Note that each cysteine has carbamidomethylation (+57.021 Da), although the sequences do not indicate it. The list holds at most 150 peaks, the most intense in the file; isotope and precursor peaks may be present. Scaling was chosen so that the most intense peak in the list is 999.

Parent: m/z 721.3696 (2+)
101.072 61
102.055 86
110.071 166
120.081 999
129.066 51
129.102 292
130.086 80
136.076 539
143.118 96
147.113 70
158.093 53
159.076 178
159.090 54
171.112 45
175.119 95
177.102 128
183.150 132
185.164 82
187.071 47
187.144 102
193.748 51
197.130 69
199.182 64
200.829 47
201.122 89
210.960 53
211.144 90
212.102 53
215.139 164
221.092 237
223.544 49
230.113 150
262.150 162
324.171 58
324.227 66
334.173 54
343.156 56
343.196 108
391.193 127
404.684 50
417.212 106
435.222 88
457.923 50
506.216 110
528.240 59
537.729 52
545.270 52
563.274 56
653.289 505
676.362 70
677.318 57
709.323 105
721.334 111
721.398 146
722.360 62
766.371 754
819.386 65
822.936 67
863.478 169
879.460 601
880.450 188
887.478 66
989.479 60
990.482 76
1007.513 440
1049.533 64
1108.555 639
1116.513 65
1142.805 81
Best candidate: YGITQLIFDESR
Certainty: 0.99
PTMs: none | Chemical formula: C65H100N16O21 | Monoisotopic mass: 1440.7249 Da | Precursor error: -0.2 ppm | Matched intensity: 66% | Backbone bonds with an ion: 10 of 11 | Organism: Flavobacterium johnsoniae | Stretches of unproven order: Y1-G2
Ion assignments:
imm F: 120.081
y_6: 766.371
y_9: 1108.555
y_7: 879.460
imm Y: 136.076
y_5: 653.289
y_8: 1007.513
b_2: 221.092
int(IT): 215.139
y_2: 262.150
int(TQ): 230.113
y_3: 391.193
y_4: 506.216
int(ITQ): 343.196
b_4-18: 417.212
int(IT-28): 187.144
int(GI-28): 143.118
y_1: 175.119
b_4: 435.222
imm E: 102.055
y_8-17: 990.482
b_6: 676.362
int(IT-18): 197.130
imm Q: 101.072
b_5: 563.274
b_3: 334.173
y_1-17: 158.093
int(TQ-18): 212.102
b_5-18: 545.270
int(GI): 171.112

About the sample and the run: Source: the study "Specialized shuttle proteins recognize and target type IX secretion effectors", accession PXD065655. Organism: Flavobacterium johnsoniae. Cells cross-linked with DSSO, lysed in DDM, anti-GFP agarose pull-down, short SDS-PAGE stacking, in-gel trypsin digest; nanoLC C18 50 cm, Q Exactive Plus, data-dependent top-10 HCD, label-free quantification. Sample details: strain: CJ1827 (streptomycin-resistant derivative of ATCC 17061); material: cell lysate; medium: Casitone Yeast Extract (CYE); extract: anti-GFP co-immunoprecipitation after DSSO cross-linking. Digestion of the proteins employed trypsin. Spectrometer: Q Exactive Plus. Fragment m/z values are singly charged equivalents where a charge could be assigned, and as recorded otherwise.